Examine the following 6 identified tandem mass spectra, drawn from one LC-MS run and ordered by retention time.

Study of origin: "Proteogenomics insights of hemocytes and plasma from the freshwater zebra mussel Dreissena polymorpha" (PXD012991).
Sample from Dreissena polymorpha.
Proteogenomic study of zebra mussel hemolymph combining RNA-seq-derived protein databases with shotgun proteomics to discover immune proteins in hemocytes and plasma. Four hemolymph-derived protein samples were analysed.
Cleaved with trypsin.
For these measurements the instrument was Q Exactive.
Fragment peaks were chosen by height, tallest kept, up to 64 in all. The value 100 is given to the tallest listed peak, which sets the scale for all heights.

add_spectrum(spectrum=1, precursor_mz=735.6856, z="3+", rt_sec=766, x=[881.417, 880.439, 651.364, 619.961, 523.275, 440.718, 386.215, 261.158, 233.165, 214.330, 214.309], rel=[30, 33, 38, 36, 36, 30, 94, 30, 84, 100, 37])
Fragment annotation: y3 +PNR 386.215, y4 +H 523.275, y5 +K 651.364, y8 +GGD 880.439, y8²⁺ 440.718, b2 +IF 261.158, a2 233.165
Peptide matches:
  IFSPHGKGEENEGGDKHPNR [0.90]

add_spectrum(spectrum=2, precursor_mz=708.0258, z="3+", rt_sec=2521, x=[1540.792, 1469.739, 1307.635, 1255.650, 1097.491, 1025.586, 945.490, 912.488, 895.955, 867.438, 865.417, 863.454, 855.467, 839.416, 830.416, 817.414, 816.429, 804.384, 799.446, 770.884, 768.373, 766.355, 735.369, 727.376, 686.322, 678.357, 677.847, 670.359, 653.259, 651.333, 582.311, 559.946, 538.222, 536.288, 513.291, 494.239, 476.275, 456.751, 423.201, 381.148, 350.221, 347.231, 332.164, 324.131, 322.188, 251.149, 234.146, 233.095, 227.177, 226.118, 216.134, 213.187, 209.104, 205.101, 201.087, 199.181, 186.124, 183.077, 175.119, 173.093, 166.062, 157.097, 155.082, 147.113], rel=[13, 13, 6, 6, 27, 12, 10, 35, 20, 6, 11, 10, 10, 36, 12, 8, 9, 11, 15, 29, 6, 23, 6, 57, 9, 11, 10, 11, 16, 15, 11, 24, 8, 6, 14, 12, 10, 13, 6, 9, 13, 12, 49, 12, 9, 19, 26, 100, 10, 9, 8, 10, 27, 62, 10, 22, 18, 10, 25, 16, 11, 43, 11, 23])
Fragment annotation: y1 +K 147.113, y2 +S 234.146, y3 +L 347.231, y4 +E 476.275, y6 +GH 670.359, y7 +G 727.376, y8 +K 855.467, y9 +G 912.488, y9²⁺ 456.751, y10 +L 1025.586, y10²⁺ 513.291, y12 +DD 1255.650, y13²⁺ +V 677.847, y14 +D 1469.739, y14²⁺ 735.369, y15²⁺ +A 770.884, y16²⁺ +H 839.416, y17²⁺ +I 895.955, y18²⁺ +V 945.490, b2 +TM 233.095, b3 +V 332.164, b5 +IH 582.311, b7 +AD 768.373, b8 +V 867.438, b10 +DD 1097.491, y2-H2O 216.134, y16-H2O²⁺ 830.416, a2 205.101, internal GK 186.124, internal HA 209.104, internal IH 251.149, internal IHA 322.188, internal HAD 324.131, internal VIH 350.221, internal HADV 423.201
Peptide matches:
  TMVIHADVDDLGKGGHELSK [0.99]

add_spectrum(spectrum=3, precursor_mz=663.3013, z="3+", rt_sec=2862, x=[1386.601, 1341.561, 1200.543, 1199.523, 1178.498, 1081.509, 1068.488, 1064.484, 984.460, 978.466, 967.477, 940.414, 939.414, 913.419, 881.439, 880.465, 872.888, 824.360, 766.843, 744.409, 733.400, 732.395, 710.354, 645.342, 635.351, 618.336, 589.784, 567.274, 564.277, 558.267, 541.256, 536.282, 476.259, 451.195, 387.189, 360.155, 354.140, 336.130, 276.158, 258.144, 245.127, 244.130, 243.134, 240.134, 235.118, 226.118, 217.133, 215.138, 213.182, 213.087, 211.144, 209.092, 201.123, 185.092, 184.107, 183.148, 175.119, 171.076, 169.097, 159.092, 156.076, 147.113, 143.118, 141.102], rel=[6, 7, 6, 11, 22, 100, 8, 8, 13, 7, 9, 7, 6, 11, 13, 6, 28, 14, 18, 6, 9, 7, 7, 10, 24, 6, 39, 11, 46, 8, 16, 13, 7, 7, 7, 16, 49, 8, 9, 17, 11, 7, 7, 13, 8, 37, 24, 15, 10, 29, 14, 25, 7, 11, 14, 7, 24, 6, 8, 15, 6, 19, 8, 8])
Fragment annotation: y1 +K 147.113, y2 +E 276.158, y4 +YQ 567.274, y8 1068.488, y9 +M 1199.523, y11²⁺ +FW 766.843, y12²⁺ +D 824.360, y13²⁺ +P 872.888, b2 +DK 244.130, y2-H2O 258.144, y3-NH3 387.189, b2-H2O 226.118, internal PDF 360.155, immonium W 159.092
Peptide matches:
  DKPDFWMTREDYQEK [0.99]

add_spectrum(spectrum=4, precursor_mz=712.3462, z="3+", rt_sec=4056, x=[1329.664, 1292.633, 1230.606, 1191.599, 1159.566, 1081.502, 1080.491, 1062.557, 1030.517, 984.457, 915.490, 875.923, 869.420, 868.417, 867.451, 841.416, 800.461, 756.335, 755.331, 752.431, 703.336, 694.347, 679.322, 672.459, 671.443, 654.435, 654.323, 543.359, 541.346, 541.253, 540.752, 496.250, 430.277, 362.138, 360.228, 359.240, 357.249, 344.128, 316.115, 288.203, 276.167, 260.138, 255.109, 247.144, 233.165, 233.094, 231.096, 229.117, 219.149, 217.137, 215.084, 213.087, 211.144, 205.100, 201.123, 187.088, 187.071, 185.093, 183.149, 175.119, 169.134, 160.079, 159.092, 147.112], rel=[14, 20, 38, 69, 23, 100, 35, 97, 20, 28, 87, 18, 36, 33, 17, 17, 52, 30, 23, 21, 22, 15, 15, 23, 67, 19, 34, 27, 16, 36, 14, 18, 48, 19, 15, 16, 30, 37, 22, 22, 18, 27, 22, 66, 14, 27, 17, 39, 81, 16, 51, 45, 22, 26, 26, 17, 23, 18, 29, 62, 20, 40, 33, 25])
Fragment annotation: y1 +K 147.112, y7 752.431, y8 +D 867.451, y9 +Y 1030.517, y10 +E 1159.566, y11 +A 1230.606, y12 +V 1329.664, y18³⁺ 679.322, b2 +VF 247.144, b3 +L 360.228, a2 219.149
Peptide matches:
  VFLMGEEVAEYDGAYKVSK [0.90]

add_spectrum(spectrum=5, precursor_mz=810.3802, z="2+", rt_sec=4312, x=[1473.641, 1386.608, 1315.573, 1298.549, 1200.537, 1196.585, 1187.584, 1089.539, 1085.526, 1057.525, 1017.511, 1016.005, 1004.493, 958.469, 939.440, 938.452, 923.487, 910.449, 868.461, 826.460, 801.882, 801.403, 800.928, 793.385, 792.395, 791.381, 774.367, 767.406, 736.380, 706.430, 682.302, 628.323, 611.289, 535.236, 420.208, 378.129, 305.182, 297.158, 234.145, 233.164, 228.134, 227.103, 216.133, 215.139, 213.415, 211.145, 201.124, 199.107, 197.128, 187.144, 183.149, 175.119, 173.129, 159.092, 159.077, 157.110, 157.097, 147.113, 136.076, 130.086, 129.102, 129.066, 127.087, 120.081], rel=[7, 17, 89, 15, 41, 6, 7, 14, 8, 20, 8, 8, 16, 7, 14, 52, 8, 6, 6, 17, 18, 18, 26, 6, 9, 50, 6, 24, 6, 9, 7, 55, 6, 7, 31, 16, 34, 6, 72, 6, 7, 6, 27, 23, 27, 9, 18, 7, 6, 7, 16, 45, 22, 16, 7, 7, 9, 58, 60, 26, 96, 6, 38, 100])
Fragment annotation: y1 +K 147.113, y2 +S 234.145, y3 +A 305.182, y4 +D 420.208, y5 +D 535.236, y6 +F 682.302, b5 628.323, b6 +Y 791.381, b7 +F 938.452, b8 +F 1085.526, b9 +D 1200.537, b10 +D 1315.573, b11 +A 1386.608, b12 +S 1473.641, y1-H2O 129.102, y1-NH3 130.086, y2-H2O 216.133, b5-NH3 611.289, b10-NH3 1298.549, a8 1057.525, internal AS 159.077, internal FDD 378.129, immonium F 120.081, immonium Y 136.076, immonium W 159.092
Peptide matches:
  RLWGDYFFDDASK [0.99]

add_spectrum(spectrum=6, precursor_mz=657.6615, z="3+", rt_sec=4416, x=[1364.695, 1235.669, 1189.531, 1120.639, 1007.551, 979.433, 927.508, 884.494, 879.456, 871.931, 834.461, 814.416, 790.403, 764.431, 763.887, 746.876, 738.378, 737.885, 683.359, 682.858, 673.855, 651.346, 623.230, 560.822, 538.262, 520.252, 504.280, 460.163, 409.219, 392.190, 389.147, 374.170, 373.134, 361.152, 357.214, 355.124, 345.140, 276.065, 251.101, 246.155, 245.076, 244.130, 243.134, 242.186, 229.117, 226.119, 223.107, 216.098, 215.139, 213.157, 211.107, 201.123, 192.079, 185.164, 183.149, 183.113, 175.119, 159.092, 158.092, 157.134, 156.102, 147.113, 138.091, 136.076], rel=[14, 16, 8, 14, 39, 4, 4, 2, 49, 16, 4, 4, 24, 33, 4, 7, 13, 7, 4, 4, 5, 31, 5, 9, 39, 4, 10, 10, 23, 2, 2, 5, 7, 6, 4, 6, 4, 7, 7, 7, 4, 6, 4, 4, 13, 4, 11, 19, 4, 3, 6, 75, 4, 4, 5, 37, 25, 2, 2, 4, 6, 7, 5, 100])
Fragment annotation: y1 +R 175.119, y2 +A 246.155, y3 +Y 409.219, y4 +E 538.262, y5 +I 651.346, y6 +L 764.431, y7 +D 879.456, y8 +K 1007.551, y8²⁺ 504.280, y9 +I 1120.639, y9²⁺ 560.822, y10 +D 1235.669, y11 +E 1364.695, y11²⁺ 682.858, y12²⁺ +Q 746.876, y13²⁺ +S 790.403, y14²⁺ +Y 871.931, b2 +EV 229.117, y1-NH3 158.092, y3-NH3 392.190, y4-H2O 520.252, y11-H2O²⁺ 673.855, y12-H2O²⁺ 737.885, y12-NH3²⁺ 738.378, b2-H2O 211.107, b3-H2O 374.170, b10-H2O 1189.531, a2 201.123, internal IE-CO 215.139, internal SQ 216.098, internal YS-CO 223.107, internal IK 242.186, internal IE 243.134, internal KD 244.130, internal ED 245.076, internal YS 251.101, internal SQE 345.140, internal QED-H2O 355.124, internal DIK 357.214, internal QED 373.134, immonium Y 136.076, y11²⁺ iso1 683.359
Peptide matches:
  EVYSQEDIKDLIEYAR [0.99]